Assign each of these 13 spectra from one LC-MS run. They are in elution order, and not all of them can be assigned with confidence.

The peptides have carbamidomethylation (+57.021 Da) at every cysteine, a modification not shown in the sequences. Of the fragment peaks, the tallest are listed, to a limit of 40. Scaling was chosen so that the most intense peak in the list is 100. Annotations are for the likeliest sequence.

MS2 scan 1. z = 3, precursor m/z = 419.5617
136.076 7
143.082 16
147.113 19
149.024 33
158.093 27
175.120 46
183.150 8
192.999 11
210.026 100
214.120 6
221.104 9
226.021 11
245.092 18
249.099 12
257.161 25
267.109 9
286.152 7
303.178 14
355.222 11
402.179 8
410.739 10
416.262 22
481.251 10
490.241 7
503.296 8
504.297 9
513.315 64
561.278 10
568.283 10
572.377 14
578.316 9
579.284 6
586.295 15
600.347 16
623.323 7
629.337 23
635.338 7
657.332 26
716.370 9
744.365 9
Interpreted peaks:
175.12: y1 +R
303.18: y2 +Q
416.26: y3 +I
513.32: y4 +P
257.16: y4++
600.35: y5 +S
578.32: y11++
586.30: b6
657.33: b7 +A
744.37: b8 +S
158.09: y1-NH3
286.15: y2-NH3
481.25: b5-H2O
568.28: b6-H2O
629.34: a7
716.37: a8
Potential peptides:
* TSRPGSASPIQR 99%
Modifications: none | Cleavages seen: 7 of 11 | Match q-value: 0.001 | Termini: one end was not made by the enzyme | Order taken from the database: S2-S6

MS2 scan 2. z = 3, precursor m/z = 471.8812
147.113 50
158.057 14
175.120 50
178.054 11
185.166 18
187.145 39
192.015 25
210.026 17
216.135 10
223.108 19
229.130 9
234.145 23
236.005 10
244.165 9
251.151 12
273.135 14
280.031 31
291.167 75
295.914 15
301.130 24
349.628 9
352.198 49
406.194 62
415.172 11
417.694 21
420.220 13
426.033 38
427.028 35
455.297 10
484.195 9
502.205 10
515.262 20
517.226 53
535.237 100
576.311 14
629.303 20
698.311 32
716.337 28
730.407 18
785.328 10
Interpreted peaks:
147.11: y1 +K
234.15: y2 +S
291.17: y3 +G
406.19: y4 +D
535.24: y5 +E
785.33: y7 +SY
352.20: b3 +TIH
515.26: b4 +Y
629.30: b5 +N
716.34: b6 +S
216.14: y2-H2O
517.23: y5-H2O
187.15: a2
251.15: internal IH
273.14: internal HY-CO
301.13: internal HY
415.17: internal HYN
502.21: internal HYNS
Potential peptides:
* TIHYNSYEDGSK 99%
Modifications: none | Cleavages seen: 9 of 11 | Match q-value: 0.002 | Termini: one end was not made by the enzyme | Order taken from the database: T1-H3

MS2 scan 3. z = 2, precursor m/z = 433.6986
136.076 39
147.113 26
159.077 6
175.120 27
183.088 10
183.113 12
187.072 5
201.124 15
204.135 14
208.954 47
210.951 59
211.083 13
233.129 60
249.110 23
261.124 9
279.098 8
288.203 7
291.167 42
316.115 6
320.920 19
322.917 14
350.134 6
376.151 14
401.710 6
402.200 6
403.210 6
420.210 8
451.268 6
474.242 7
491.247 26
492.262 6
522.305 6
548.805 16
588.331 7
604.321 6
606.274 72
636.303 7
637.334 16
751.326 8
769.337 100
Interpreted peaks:
147.11: y1 +K
204.14: y2 +G
291.17: y3 +S
420.21: y4 +E
491.25: y5 +A
606.27: y6 +D
769.34: y7 +Y
261.12: b2 +PY
376.15: b3 +D
402.20: y4-H2O
751.33: y7-H2O
233.13: a2
159.08: internal DA-CO
187.07: internal DA
279.10: internal YD
316.12: internal DAE
350.13: internal YDA
136.08: Imm-Y
Potential peptides:
* PYDAESGK 99%
Modifications: none | Cleavages seen: 7 of 7 | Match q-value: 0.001 | Termini: one end was not made by the enzyme | Order taken from the database: none

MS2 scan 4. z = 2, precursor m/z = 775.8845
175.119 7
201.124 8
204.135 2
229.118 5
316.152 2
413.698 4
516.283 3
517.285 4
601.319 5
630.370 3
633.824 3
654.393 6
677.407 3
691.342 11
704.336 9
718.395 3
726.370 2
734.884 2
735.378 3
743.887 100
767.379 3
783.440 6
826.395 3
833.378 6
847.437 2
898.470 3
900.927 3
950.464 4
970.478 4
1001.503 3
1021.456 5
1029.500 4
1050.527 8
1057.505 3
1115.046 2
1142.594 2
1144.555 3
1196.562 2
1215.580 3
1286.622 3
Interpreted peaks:
175.12: y1 +R
718.40: y6
847.44: y7 +E
704.34: b6
833.38: b7 +E
1029.50: b9 +PV
1142.59: b10 +L
654.39: y6-CH4SO
783.44: y7-CH4SO
898.47: y8-CH4SO
1001.50: a9
743.89: precursor-CH4SO++
767.38: precursor-NH3++
Potential peptides:
* GIDRFDEPVLSM(+15.99)R 80%

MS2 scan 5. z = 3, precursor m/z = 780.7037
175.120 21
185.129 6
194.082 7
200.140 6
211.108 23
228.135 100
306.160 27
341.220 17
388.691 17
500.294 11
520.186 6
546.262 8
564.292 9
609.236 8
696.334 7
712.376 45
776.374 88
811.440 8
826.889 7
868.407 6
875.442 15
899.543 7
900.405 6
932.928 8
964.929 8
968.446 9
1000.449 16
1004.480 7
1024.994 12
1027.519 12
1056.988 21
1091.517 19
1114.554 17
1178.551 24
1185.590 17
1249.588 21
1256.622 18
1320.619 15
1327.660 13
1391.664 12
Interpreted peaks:
546.26: y9++
1091.52: b11
1178.55: b12 +S
1249.59: b13 +A
Potential peptides:
* SGLTLGDFGWGSATFAKMGREK, carrying an aluminium ion in place of three protons (+23.958 Da) at an undetermined site 15%
* VQKDLNEAM(+15.99)GQLDRFDATSW 15%
More than one peptide fits the precursor and some of the fragments.

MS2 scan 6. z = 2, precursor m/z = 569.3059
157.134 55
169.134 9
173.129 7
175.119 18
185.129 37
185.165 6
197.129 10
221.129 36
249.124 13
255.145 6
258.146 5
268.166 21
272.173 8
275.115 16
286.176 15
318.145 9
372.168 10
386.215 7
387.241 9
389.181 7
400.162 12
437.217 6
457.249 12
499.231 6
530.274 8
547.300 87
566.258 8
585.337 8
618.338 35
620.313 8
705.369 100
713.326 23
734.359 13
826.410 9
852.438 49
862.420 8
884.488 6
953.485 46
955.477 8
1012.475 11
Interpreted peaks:
175.12: y1 +R
547.30: y5
618.34: y6 +A
705.37: y7 +S
852.44: y8 +F
953.49: y9 +T
185.13: b2 +AL
286.18: b3 +T
530.27: y5-NH3
268.17: b3-H2O
157.13: a2
221.13: internal TF-CO
249.12: internal TF
Potential peptides:
* ALTFSAPAFGR 99%
Modifications: none | Cleavages seen: 6 of 10 | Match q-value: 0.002 | Termini: one end was not made by the enzyme | Order taken from the database: A1-L2, P7-G10

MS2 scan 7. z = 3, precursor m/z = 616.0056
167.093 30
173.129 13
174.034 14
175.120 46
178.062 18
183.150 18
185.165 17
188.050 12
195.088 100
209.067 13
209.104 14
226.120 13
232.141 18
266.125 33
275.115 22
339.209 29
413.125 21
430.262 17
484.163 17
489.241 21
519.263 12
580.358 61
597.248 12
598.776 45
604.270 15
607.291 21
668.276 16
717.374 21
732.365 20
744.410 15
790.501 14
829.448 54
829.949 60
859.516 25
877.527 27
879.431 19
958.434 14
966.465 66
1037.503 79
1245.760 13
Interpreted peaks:
580.36: b6
339.21: b7++ +P
790.50: b8 +L
877.53: b9 +S
1245.76: b13
829.45: b16++ +HCD
859.52: b9-H2O
430.26: b9-H2O++
226.12: internal GPA
413.13: internal HCD
484.16: internal AHCD
829.95: b16++ 13C
Potential peptides:
* VVRGPAPLSLALAHCDVA 90%
Modifications: only the fixed ones | Cleavages seen: 6 of 17 | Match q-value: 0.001 | Termini: one end was not made by the enzyme | Order taken from the database: V1-A6, L10-A13, H14-D16, V17-A18

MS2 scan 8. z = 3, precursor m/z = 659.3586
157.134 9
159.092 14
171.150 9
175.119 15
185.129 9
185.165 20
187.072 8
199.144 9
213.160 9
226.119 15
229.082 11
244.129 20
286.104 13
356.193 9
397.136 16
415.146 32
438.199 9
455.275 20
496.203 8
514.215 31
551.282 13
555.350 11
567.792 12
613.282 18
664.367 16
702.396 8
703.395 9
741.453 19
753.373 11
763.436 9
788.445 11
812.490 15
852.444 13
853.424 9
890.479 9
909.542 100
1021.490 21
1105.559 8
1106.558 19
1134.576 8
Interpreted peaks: none
Potential peptides: no confident match

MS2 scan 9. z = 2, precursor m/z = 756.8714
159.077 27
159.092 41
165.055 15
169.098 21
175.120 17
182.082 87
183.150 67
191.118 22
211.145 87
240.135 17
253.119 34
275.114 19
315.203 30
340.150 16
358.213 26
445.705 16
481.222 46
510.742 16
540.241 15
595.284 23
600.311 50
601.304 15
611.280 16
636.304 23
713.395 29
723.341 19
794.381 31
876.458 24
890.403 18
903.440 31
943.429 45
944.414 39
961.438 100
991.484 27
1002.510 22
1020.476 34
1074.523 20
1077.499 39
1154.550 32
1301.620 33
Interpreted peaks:
182.08: y1 +Y
253.12: y2 +A
340.15: y3 +S
890.40: b9
961.44: b10 +A
1074.52: b11 +I
540.24: b6-H2O
611.28: b7-H2O
943.43: b10-H2O
944.41: b10-NH3
Potential peptides:
* EAAANTAFNAIVSAY 90%
Modifications: none | Cleavages seen: 6 of 14 | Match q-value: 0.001 | Termini: one end was not made by the enzyme | Order taken from the database: E1-N9

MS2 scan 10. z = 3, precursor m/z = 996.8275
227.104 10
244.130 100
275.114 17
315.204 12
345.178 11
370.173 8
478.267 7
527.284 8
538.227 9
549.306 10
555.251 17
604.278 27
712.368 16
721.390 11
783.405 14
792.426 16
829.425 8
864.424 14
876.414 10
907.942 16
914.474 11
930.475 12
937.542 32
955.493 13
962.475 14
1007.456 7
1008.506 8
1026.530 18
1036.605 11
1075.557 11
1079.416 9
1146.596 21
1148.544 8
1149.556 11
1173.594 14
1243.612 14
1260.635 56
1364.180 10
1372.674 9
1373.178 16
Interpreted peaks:
244.13: y2 +PQ
345.18: y3 +T
721.39: y6 +TKF
792.43: y7 +A
955.49: y8 +Y
1026.53: y9 +A
1173.59: y10 +F
864.42: y16++
962.48: b9
1075.56: b10 +L
1146.60: b11 +A
1260.64: b12 +N
907.94: b18++
1372.67: b26++
227.10: y2-NH3
1008.51: y9-H2O
1243.61: b12-NH3
1364.18: b26-NH3++
370.17: internal NPGT
478.27: internal TKFT
555.25: internal PGTNNA
1373.18: b26++ 13C
Potential peptides:
* GPLQNLSDHLANPGTNNAFAYATKFTPQ picked at isotope +1 90%
Modifications: none | Cleavages seen: 11 of 27 | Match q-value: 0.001 | Order taken from the database: G1-H9, P13-A18, T23-F25, P27-Q28

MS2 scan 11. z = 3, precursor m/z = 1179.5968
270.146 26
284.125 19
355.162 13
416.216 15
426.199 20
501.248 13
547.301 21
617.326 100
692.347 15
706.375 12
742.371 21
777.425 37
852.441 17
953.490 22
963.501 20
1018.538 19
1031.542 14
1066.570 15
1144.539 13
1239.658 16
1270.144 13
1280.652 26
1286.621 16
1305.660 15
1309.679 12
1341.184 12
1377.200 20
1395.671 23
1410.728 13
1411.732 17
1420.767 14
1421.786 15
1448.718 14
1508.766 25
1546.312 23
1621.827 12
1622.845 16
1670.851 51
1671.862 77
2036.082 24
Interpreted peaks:
1280.65: y11
1395.67: y12 +D
1508.77: y13 +L
1621.83: y14 +L
2036.08: y18
1018.54: y18++
1270.14: y23++
1305.66: y24++ +A
1341.18: y25++ +A
852.44: y15-NH3++
270.15: b3-H2O
284.13: internal PAD
355.16: internal PADA
426.20: internal PADAA
Potential peptides:
* SLSPADAAAAAASNSSQPFAVLLDGNTEISKEQFK picked at isotope +1 60%

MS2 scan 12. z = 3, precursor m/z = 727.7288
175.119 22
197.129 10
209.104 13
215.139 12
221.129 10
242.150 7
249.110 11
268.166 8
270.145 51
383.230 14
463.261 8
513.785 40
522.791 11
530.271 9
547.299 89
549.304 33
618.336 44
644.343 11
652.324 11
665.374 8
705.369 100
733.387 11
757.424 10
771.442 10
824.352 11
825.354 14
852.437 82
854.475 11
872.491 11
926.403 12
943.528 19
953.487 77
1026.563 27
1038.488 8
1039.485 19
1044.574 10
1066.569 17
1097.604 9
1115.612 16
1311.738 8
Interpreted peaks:
175.12: y1 +R
547.30: y5
618.34: y6 +A
705.37: y7 +S
852.44: y8 +F
953.49: y9 +T
1066.57: y10 +L
270.15: b2 +(+27.99)-LQ
383.23: b3 +I
771.44: b6 +KPY
872.49: b7 +T
943.53: b8 +A
1044.57: b9 +T
522.79: b9++
1115.61: b10 +A
665.37: b12++ +LT
530.27: y5-NH3
854.48: b7-H2O
463.26: b8-H2O++
1026.56: b9-H2O
513.79: b9-H2O++
1097.60: b10-H2O
549.30: b10-H2O++
1311.74: b12-H2O
242.15: a2
197.13: internal LT-H2O
215.14: internal LT
Potential peptides:
* (+27.99)-LQIKPYTATALTFSAPAFGR 80%

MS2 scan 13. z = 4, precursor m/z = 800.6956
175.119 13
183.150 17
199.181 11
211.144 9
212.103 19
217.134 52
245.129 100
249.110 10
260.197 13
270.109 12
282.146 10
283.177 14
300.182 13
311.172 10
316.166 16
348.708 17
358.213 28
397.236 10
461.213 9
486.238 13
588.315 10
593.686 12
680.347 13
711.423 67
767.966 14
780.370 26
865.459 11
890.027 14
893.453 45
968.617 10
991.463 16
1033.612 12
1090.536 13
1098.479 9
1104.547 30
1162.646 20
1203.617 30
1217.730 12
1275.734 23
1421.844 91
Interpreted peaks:
260.20: y2 +IK
968.62: y8
1421.84: y13
711.42: y13++
767.97: y14++ +I
890.03: y16++ +PF
593.69: y16+++
211.14: b2 +LP
893.45: b8
1104.55: b11 +PGG
1203.62: b12 +V
183.15: a2
865.46: a8
212.10: internal PGG
217.13: internal PF-CO
245.13: internal PF
270.11: internal PGD
311.17: internal PGGV
316.17: internal FAP
358.21: internal PFI
461.21: internal PPHE
Potential peptides:
* LPPHEVGYPGGVFAPFIPGDLAELKVKE(-18.01)IK 15%
* LPPHEVGYPGGVFAPFIPGDLAE(-18.01)LKVKEIK 15%
Same sequence; the site is what is uncertain.

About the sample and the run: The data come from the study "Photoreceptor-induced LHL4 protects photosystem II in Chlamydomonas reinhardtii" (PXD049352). Derived from Chlamydomonas reinhardtii. Digestion of the proteins employed trypsin. Instrument | Orbitrap Exploris 480.